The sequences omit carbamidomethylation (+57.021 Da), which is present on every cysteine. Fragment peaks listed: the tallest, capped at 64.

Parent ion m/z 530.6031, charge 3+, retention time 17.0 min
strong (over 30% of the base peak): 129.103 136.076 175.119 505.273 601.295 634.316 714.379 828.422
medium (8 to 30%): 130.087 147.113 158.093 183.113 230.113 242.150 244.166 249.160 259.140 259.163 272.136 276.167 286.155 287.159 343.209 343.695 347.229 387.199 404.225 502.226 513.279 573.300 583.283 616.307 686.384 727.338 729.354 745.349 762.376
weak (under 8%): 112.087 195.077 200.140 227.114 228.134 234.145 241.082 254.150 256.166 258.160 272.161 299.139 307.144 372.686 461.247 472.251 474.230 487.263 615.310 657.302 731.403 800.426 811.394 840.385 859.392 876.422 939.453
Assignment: VSREELNQETQTR
How sure: 99%
Modified residues: none | Monoisotopic mass: 1588.7805 Da | Mass error: +4.4 ppm | Matched intensity: 64% | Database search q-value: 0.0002 | Protein: Envoplakin (Evpl, Q9D952) | Organism: Mus musculus
Peak labels: [(112.087, "R-NH3 immonium"), (158.093, "y1-NH3"), (175.119, "y1"), (200.140, "int. LN-CO"), (228.134, "int. LN"), (230.113, "int. TQ"), (258.160, "y2-H2O"), (259.140, "y2-NH3"), (276.167, "y2"), (343.209, "b3"), (372.686, "y6-H2O^2+"), (387.199, "y3-NH3"), (404.225, "y3"), (472.251, "b4"), (487.263, "y4-H2O"), (502.226, "int. SREE"), (505.273, "y4"), (573.300, "a5"), (583.283, "b5-H2O"), (601.295, "b5"), (616.307, "y5-H2O"), (634.316, "y5"), (686.384, "a6"), (714.379, "b6"), (745.349, "y6-NH3"), (762.376, "y6"), (800.426, "a7"), (811.394, "b7-NH3"), (828.422, "b7"), (859.392, "y7-NH3"), (876.422, "y7"), (939.453, "b8-NH3")]

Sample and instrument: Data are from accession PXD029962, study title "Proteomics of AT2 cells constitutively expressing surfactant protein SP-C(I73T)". Organism of origin: Mus musculus. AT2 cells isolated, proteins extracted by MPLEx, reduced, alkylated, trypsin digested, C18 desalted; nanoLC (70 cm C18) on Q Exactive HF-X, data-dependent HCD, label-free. The sample: strain: C57BL/6J; material: isolated lung alveolar type 2 cells; genotype: wild type (WT/CreERT). The proteins underwent trypsin digestion. The experiment used HCD for fragmentation.